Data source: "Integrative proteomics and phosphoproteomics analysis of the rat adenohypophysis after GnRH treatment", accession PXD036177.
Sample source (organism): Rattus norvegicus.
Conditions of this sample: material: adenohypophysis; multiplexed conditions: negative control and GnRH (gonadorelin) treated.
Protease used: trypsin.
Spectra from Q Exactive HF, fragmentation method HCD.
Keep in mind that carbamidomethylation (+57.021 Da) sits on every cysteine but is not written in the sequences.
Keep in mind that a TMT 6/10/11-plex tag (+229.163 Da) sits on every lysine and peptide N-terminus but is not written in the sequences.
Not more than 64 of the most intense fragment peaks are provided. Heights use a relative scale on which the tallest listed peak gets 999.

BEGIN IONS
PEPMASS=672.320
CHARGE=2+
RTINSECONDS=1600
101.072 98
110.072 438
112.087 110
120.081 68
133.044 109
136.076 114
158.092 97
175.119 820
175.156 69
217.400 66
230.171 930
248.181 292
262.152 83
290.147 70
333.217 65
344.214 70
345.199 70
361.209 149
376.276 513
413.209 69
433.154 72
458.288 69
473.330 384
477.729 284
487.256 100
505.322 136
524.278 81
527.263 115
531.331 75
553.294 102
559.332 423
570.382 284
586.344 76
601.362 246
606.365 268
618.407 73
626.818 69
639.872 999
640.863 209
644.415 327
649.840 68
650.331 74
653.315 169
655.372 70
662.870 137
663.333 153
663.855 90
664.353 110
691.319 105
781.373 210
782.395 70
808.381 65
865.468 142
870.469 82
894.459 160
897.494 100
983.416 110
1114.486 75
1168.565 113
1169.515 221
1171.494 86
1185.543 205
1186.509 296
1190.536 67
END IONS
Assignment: MYEQLCDR 99%
Modified residues: only the fixed ones; Elemental formula: C53[13C]4H91N14[15N]O18S2; Calculated monoisotopic mass: 1342.6212 Da; Backbone bonds with an ion: 7 of 7; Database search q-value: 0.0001; Source protein: C-Maf-inducing protein (Cmip, A0A0G2JYB9); Location: 618-625; Species: Rattus norvegicus; Neutral mass: 1342.625 Da
Fragment annotation: 230.17 = cleaved tag, 175.12 = y1, 1169.52 = b7, 781.37 = b4, 653.32 = b3, 894.46 = b5, 361.21 = b1, 136.08 = imm Y, 112.09 = imm R-NH3, 983.42 = y7, 133.04 = imm C(cam), 691.32 = y5, 101.07 = imm Q, 158.09 = y1-NH3, 524.28 = b2, 433.15 = y3-NH3, 290.15 = y2, 333.22 = a1